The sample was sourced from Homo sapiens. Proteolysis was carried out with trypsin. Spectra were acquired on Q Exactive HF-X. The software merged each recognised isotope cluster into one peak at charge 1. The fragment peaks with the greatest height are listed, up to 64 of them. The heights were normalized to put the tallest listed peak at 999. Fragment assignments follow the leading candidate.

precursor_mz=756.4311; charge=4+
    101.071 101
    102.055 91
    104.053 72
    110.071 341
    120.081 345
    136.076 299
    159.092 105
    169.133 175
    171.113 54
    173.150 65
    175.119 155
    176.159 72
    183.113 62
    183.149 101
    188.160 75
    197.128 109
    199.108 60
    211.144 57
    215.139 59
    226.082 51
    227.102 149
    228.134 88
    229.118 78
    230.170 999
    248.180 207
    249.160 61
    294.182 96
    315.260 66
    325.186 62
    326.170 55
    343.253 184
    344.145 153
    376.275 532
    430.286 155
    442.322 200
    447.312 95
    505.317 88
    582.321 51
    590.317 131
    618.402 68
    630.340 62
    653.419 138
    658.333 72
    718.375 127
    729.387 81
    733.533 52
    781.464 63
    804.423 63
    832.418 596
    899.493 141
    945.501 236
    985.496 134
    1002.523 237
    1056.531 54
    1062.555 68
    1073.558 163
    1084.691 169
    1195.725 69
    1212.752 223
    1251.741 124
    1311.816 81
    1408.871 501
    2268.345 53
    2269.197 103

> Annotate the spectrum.
whole tag (230.17); b(5) (832.42); y(1) (376.28); y(8) (1408.87); immonium F (120.08); b(7) (1002.52); b(6) (945.50); y(6) (1212.75); b(1) (343.25); internal VP-CO (169.13); y(5) (1084.69); b(8) (1073.56); b(2) (430.29); internal LDD (344.15); b(7)-NH3 (985.50); b(3) (590.32); b(4) (718.38); internal VP (197.13); immonium Q (101.07); internal NL (228.13); y(7) (1311.82); internal LD (229.12); y(6)-NH3 (1195.73); a(1) (315.26); a(5) (804.42); internal PVQ (325.19); internal LG (171.11); b(8)-NH3 (1056.53); y(2) (733.53)

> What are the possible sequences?
[TMT6plex]-LSC[Carbamidomethyl]QNLGAVLDDVPVQGFFK[TMT6plex]K[TMT6plex]
Match probability: 0.99

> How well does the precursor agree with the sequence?
Theoretical m/z 756.4305; mass error +0.8 ppm.